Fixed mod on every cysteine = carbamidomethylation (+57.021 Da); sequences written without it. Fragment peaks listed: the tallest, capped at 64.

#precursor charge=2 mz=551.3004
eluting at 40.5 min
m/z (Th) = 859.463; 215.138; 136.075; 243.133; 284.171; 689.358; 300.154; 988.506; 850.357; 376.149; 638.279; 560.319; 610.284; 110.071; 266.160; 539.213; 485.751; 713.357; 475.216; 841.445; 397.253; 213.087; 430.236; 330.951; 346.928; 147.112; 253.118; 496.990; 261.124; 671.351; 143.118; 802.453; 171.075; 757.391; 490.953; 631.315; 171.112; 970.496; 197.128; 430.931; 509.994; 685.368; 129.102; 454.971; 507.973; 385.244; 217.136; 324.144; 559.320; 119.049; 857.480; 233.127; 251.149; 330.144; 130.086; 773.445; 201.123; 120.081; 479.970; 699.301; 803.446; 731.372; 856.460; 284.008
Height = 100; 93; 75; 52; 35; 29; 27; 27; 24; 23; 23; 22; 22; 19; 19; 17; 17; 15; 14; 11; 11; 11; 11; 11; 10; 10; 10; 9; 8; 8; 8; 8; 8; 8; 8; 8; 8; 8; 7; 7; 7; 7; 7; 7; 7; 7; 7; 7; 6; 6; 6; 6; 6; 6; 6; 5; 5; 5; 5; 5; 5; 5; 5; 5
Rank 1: LEGLEYLHK (near certain, 99%)
Modifications: none; Monoisotopic mass: 1100.5866 Da; Error: -0.3 ppm; Share of listed intensity explained: 62%; Cleavages seen: 8 of 8; Source protein: Serine/threonine-protein kinase OSR1 (OXSR1, O95747); Protein positions: 131-139; Organism: Homo sapiens; Precursor neutral mass: 1100.586 Da; Residues the ladder does not order: none
Fragment annotation:
859.463	y7
215.138	a2
136.075	imm(Y)
243.133	b2
284.171	y2
689.358	y5
300.154	b3
988.506	y8
560.319	y4
110.071	imm(H)
266.160	y2-H2O
485.751	y8-H2O²⁺
841.445	y7-H2O
397.253	y3
430.236	y7²⁺
147.112	y1
671.351	y5-H2O
143.118	GL-CO internal
171.112	GL internal
970.496	y8-H2O
129.102	y1-H2O
251.149	LH internal
130.086	y1-NH3

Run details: The sample is from Homo sapiens. Note that fragmentation was by HCD.